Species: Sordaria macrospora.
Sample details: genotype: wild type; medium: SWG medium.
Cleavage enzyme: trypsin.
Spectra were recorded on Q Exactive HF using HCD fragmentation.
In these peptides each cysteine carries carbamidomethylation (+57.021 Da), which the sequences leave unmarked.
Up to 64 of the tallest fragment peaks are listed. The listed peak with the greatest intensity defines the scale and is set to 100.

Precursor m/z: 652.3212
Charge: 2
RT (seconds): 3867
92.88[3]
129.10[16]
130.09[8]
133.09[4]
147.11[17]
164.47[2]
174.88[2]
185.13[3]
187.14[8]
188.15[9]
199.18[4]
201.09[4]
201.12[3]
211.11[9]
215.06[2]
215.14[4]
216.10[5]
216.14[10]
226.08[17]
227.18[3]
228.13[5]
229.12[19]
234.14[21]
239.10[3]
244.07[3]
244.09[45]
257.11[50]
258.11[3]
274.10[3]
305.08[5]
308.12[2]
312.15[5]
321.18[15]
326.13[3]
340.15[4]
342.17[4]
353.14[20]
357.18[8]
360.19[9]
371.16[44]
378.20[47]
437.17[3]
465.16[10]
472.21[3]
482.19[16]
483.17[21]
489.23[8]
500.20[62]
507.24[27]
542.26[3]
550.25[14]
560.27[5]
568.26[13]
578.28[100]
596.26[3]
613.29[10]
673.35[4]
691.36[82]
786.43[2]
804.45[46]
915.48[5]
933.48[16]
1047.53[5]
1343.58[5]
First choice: (+27.99)-DLNELIAEGSSK (likely)
Measured neutral mass: 1302.628 Da
Peak assignments:
m/z 129.10: y1-H2O
m/z 130.09: y1-NH3
m/z 147.11: y1
m/z 185.13: internal IA
m/z 199.18: internal LI-CO
m/z 201.09: internal AE
m/z 216.10: internal NE-CO
m/z 216.14: y2-H2O
m/z 226.08: internal NE-H2O
m/z 227.18: internal LI
m/z 228.13: internal LN
m/z 229.12: a2
m/z 234.14: y2
m/z 239.10: b2-H2O
m/z 244.09: internal NE
m/z 257.11: b2
m/z 258.11: internal AEG
m/z 274.10: internal EGS
m/z 321.18: y3
m/z 353.14: b3-H2O
m/z 357.18: internal LNE
m/z 360.19: y4-H2O
m/z 371.16: b3
m/z 378.20: y4
m/z 472.21: a4
m/z 482.19: b4-H2O
m/z 483.17: b4-NH3
m/z 489.23: y5-H2O
m/z 500.20: b4
m/z 507.24: y5
m/z 560.27: y6-H2O
m/z 578.28: y6
m/z 596.26: b5-NH3
m/z 613.29: b5
m/z 673.35: y7-H2O
m/z 691.36: y7
m/z 786.43: y8-H2O
m/z 804.45: y8
m/z 915.48: y9-H2O
m/z 1047.53: y10